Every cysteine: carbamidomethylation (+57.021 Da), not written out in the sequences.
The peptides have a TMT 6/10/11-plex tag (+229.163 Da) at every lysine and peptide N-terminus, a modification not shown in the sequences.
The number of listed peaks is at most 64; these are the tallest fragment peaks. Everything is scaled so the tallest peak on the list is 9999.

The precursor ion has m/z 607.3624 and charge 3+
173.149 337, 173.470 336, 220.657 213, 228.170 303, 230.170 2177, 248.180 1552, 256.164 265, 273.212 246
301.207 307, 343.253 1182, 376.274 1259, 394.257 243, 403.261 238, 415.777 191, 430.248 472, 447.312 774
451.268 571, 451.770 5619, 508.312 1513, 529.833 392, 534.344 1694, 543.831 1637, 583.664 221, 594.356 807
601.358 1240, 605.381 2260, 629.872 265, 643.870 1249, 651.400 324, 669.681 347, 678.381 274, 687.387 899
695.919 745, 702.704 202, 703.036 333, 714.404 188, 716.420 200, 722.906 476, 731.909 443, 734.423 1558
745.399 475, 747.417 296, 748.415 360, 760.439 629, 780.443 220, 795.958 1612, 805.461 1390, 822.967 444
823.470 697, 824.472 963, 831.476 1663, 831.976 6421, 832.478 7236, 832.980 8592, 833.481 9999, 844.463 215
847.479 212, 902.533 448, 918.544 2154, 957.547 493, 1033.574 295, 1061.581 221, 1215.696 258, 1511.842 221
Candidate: AEKDLAEASAK
Est. probability: 99%
Modified residues: only the fixed ones; Formula: C71[13C]12H141N16[15N]3O25; Error: -0.3 ppm; Intensity explained: 38%; Bonds covered: 10 of 10; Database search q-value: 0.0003
Explained peaks: b4^2+ (451.770); y4 (605.381); intact tag (230.170); y7 (918.544); y3 (534.344); b6^2+ (543.831); y5 (734.423); b5^2+ (508.312); y6 (805.461); y1 (376.274); b8^2+ (643.870); parent-H2O^3+ (601.358); b9^2+ (687.387); y2 (447.312); y9^2+ (695.919); y10^2+ (760.439); b10^2+ (722.906); b2 (430.248); b4 (902.533); b1 (301.207); y8 (1033.574); b9-H2O^2+ (678.381); b7 (1215.696); a1 (273.212); b3^2+ (394.257); y5-H2O (716.420)

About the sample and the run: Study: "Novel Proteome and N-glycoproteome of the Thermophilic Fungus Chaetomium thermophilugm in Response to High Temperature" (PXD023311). Sample source (organism): Thermochaetoides thermophila. Sample details: strain: CGMCC 3.17990; material: mycelium; medium: CCM medium; time: 3 days growth; temperature: 30, 50 and 55 °C mixed in one TMT set; fraction: 12. Proteins were cut into peptides with trypsin. MS instrument: Q Exactive Plus | fragmentation: HCD.